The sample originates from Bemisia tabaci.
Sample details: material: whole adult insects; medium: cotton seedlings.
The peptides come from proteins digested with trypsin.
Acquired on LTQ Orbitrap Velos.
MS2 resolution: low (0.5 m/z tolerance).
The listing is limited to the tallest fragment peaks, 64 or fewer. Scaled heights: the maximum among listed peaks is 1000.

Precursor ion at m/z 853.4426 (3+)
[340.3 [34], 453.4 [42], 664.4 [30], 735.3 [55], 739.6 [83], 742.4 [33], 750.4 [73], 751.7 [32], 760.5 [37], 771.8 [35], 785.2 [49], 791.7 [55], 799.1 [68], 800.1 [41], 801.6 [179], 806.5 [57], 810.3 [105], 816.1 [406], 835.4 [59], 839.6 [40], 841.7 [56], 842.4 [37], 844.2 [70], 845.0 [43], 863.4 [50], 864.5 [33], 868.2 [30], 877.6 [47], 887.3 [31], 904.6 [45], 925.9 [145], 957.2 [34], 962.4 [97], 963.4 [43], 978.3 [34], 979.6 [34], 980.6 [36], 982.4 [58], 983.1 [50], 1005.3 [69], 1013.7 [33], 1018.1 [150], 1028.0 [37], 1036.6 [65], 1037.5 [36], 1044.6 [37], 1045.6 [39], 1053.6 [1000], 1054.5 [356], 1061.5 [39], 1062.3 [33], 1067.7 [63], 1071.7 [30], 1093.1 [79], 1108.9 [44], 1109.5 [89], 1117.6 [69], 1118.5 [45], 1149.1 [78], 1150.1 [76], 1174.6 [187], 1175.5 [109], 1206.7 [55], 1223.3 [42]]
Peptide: LPNQPYEDVLRDGVVLC[Methylthio]NLINK
Chance of being right: 99%
Mods: methylthio (MMTS) blocking on C17
Formula: C112H184N30O34S2
Monoisotopic mass: 2557.3033 Da
Error: +1.1 ppm
Cleavages seen: 14 of 21
From protein: Calponin-homology (CH) domain-containing protein (BEMITA_LOCUS2284, A0A9P0A3S2)
Residues: 22-43
Observed mass: 2557.306 Da
Order taken from the database: P5-E7, V9-G13, I20-N21
Explained peaks:
m/z 750.4: y6
m/z 863.4: y7
m/z 962.4: y8
m/z 1061.5: y9
m/z 801.6: y14²⁺
m/z 1053.6: y18²⁺
m/z 1117.6: y19²⁺
m/z 1174.6: y20²⁺
m/z 1223.3: y21²⁺
m/z 816.1: y21³⁺
m/z 453.4: b4
m/z 842.4: b7
m/z 979.6: b17²⁺
m/z 1036.6: b18²⁺
m/z 1093.1: b19²⁺
m/z 1206.7: b21²⁺
m/z 739.6: y19-H2O³⁺
m/z 864.5: y7+i
m/z 963.4: y8+i
m/z 1062.3: y9+i